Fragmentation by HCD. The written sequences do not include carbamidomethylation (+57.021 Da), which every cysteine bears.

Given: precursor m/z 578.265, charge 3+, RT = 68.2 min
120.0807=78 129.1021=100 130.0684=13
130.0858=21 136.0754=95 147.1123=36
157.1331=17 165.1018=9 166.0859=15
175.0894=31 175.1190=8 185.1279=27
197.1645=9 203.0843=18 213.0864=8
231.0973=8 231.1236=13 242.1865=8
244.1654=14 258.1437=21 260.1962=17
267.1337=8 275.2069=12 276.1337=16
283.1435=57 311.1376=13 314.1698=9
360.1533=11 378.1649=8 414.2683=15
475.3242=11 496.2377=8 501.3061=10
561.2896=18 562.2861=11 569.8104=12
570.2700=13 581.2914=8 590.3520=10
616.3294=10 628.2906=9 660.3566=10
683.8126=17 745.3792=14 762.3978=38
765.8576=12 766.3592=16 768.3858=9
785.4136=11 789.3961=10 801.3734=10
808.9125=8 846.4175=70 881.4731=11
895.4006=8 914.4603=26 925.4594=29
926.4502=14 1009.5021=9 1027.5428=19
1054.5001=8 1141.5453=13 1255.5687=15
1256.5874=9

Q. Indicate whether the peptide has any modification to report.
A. No, there is none to report.

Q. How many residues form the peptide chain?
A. 15 residues long.

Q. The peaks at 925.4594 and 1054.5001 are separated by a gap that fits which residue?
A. They sit 129.0407 apart, and that matches glutamate (E) (residue mass 129.0426).

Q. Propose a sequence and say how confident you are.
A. MAFQNSEYGDDSIKK
Estimated confidence: firm, 99%

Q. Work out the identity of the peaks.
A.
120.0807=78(imm F) 129.1021=100(y1-H2O+) 130.0684=13(unknown)
130.0858=21(y1-NH3+) 136.0754=95(imm Y) 147.1123=36(y1+)
157.1331=17(unknown) 165.1018=9(unknown) 166.0859=15(unknown)
175.0894=31(a2+) 175.1190=8(unknown) 185.1279=27(unknown)
197.1645=9(unknown) 203.0843=18(b2+) 213.0864=8(unknown)
231.0973=8(unknown) 231.1236=13(unknown) 242.1865=8(unknown)
244.1654=14(unknown) 258.1437=21(unknown) 260.1962=17(unknown)
267.1337=8(unknown) 275.2069=12(y2+) 276.1337=16(unknown)
283.1435=57(unknown) 311.1376=13(unknown) 314.1698=9(unknown)
360.1533=11(unknown) 378.1649=8(unknown) 414.2683=15(unknown)
475.3242=11(y4+) 496.2377=8(unknown) 501.3061=10(unknown)
561.2896=18(unknown) 562.2861=11(unknown) 569.8104=12(unknown)
570.2700=13(unknown) 581.2914=8(unknown) 590.3520=10(y5+)
616.3294=10(unknown) 628.2906=9(y11++) 660.3566=10(unknown)
683.8126=17(y12-NH3++) 745.3792=14(y7-NH3+) 762.3978=38(y7+)
765.8576=12(y13++) 766.3592=16(y13++ iso1) 768.3858=9(unknown)
785.4136=11(unknown) 789.3961=10(unknown) 801.3734=10(y14++)
808.9125=8(unknown) 846.4175=70(unknown) 881.4731=11(unknown)
895.4006=8(unknown) 914.4603=26(unknown) 925.4594=29(y8+)
926.4502=14(unknown) 1009.5021=9(unknown) 1027.5428=19(unknown)
1054.5001=8(y9+) 1141.5453=13(y10+) 1255.5687=15(y11+)
1256.5874=9(unknown)